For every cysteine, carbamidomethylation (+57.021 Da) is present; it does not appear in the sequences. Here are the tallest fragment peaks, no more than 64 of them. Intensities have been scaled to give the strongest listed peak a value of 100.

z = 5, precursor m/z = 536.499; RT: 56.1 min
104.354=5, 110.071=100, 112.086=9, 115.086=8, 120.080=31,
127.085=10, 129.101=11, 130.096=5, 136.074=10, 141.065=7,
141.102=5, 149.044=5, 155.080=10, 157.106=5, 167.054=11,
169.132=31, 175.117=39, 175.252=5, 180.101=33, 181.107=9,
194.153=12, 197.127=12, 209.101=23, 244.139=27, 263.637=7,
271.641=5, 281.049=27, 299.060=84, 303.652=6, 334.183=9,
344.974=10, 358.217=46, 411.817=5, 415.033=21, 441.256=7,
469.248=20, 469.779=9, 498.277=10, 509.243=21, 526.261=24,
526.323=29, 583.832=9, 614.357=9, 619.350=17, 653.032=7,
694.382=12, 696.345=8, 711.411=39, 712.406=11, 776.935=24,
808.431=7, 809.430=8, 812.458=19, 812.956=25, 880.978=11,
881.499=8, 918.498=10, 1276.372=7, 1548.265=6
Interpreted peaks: immonium H 110.071, immonium R-NH3 112.086, int(GP-CO) 127.085, int(GP) 155.080, y1-H2O 157.106, int(PV-CO) 169.132, y1 175.117, int(HA-CO) 181.107, int(PV) 197.127, int(HA) 209.101, b2 244.139, b5 2+ 263.637, b6-NH3 2+ 303.652, int(PVH) 334.183, a4 441.256, b4 469.248, y9 2+ 469.779, b5-NH3 509.243, y10 2+ 526.323, y11 2+ 583.832, y6 614.357, y12 2+ 619.350, y19 3+ 653.032, y7-NH3 694.382, y7 711.411, y15 2+ 776.935, y16 2+ 812.458, y16 2+ M+1 812.956, y17 2+ 880.978
Possible peptides: {"RSPQGPVPVHATTLADLARPPATGLR": 0.99}
Modified residues: none
Theoretical neutral mass: 2677.4776 Da
Matched intensity: 56%
Bonds covered: 14 of 25
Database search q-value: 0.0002
Protein match: Metallo-beta-lactamase domain-containing protein (SCO6776, Q9X7X1)
Neutral mass: 2677.459 Da

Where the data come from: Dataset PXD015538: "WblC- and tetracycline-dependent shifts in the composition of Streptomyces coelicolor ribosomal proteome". Sampled organism(s): Streptomyces coelicolor A3(2). Conditions of this sample: strain: A3(2); material: 70S ribosome fraction; genotype: wild type; treatment: untreated. Digestion protease: trypsin. Note that the data were acquired on Q Exactive with HCD fragmentation.